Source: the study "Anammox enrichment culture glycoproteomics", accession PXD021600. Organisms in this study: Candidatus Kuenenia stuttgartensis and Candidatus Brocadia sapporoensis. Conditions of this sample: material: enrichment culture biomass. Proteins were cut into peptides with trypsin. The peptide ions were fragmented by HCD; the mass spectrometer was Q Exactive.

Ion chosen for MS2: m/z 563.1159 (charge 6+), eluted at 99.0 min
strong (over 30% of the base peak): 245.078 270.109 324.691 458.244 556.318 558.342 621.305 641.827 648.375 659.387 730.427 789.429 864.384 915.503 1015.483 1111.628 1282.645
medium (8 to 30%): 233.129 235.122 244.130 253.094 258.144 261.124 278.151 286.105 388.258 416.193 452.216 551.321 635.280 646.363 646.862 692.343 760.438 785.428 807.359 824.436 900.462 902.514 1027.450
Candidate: AMSTDEFFDKLEAEVLKHPAVN[Deamidated]DHPYLQK (prob. 90%)
Mods: deamidation on N22
Chemical formula: C152H229N37O48S
Precursor error: +5.4 ppm
Bonds covered: 7 of 28
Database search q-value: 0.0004
Protein: Putative PQQ biosynthesis protein C (pqqC, Q1PYI1)
Organism: Kuenenia stuttgartiensis
Measured neutral mass: 3372.652 Da
Order not shown by the fragments: A1-H18, P19-V21, L27-K29
Identified fragments: {"388.258": "y3", "551.321": "y4", "648.375": "y5", "324.691": "y5^2+", "785.428": "y6", "900.462": "y7", "1015.483": "y8", "1282.645": "y11", "641.827": "y11^2+", "258.144": "y2-NH3", "635.280": "internal PAVN[Deamidated]DH"}